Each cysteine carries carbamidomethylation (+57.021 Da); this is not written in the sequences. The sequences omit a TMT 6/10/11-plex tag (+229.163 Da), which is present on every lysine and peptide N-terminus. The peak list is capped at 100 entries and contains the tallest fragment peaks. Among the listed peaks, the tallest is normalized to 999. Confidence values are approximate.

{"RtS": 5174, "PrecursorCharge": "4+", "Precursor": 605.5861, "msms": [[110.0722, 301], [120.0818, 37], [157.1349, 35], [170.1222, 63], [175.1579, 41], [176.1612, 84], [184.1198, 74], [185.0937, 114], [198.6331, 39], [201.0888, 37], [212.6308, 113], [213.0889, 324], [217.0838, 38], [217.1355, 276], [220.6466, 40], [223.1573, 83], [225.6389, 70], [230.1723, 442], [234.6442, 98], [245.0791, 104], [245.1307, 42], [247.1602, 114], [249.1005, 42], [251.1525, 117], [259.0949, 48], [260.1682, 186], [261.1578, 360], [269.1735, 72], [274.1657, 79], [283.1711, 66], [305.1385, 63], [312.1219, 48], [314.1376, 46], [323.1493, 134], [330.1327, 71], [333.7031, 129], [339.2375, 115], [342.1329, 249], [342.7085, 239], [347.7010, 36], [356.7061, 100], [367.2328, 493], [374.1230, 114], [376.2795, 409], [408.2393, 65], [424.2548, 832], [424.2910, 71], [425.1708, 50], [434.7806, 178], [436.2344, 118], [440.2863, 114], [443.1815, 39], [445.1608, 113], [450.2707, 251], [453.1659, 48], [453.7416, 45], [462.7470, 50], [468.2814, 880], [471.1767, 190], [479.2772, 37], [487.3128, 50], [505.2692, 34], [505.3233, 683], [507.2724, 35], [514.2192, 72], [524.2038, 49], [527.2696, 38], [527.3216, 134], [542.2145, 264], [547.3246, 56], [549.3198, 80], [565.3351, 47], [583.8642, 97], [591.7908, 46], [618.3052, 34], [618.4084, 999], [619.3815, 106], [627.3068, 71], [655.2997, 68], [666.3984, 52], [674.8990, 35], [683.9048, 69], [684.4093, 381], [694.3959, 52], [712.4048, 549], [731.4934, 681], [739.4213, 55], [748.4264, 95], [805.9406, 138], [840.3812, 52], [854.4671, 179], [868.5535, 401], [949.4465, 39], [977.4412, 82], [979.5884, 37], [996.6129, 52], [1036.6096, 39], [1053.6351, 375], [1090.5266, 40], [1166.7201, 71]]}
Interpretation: HTPFPDEEAIGQHLIEK
Conf.: confident
Mods: only the fixed ones | Calculated monoisotopic mass: 2418.2949 Da | Matched intensity: 78% | Bonds covered: 16 of 16 | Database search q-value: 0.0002 | From protein: Trigger factor domain protein (Dhaf_0732, B8FW10) | Location: 272-288 | Residues the ladder does not order: none
Assignments: 110.07 H immonium, 120.08 F immonium, 184.12 b1^2, 185.09 int PD-CO, 201.09 int EA, 213.09 int PD, 217.08 int DE-CO, 217.14 int PF-CO, 223.16 int HL-CO, 225.64 b2-H2O^2, 230.17 cleaved tag, 234.64 b2^2, 245.08 int DE, 245.13 int PF, 251.15 int HL, 259.09 int EE, 274.17 b3-H2O^2, 283.17 b3^2, 312.12 int EEA-H2O, 323.15 int GQH, 330.13 int EEA, 339.24 a1, 342.13 int PDE, 347.70 b4-H2O^2, 356.71 b4^2, 367.23 b1, 374.12 int DEE, 376.28 y1, 434.78 y5^2, 436.23 int IGQH, 440.29 a2, 445.16 int DEEA, 450.27 b2-H2O, 453.74 b6-H2O^2, 462.75 b6^2, 468.28 b2, 471.18 int PDEE, 487.31 y2-H2O, 505.32 y2, 527.27 b7^2, 527.32 y7^2, 542.21 int PDEEA, 547.32 b3-H2O, 565.34 b3, 583.86 y8^2, 591.79 b8^2, 618.31 b9-H2O^2, 618.41 y3, 619.38 y9^2, 627.31 b9^2, 655.30 int PDEEAI, 674.90 y10-H2O^2, 683.90 y10^2, 684.41 a4, 694.40 b4-H2O, 712.40 b4, 731.49 y4, 739.42 y11-H2O^2, 748.43 y11^2, 805.94 y12^2, 854.47 y13^2, 868.55 y5, 979.59 y6-NH3, 996.61 y6, 1036.61 y7-NH3, 1053.64 y7, 1166.72 y8

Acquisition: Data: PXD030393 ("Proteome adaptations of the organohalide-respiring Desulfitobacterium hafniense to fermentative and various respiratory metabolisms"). Sample organism: Desulfitobacterium hafniense DCB-2. Recorded for this sample: strain: DCB-2; material: cells; extract: OFF-Gel peptide fraction; fraction: 02. Protein cleavage by trypsin. Recorded with HCD fragmentation (instrument: Orbitrap Fusion Lumos).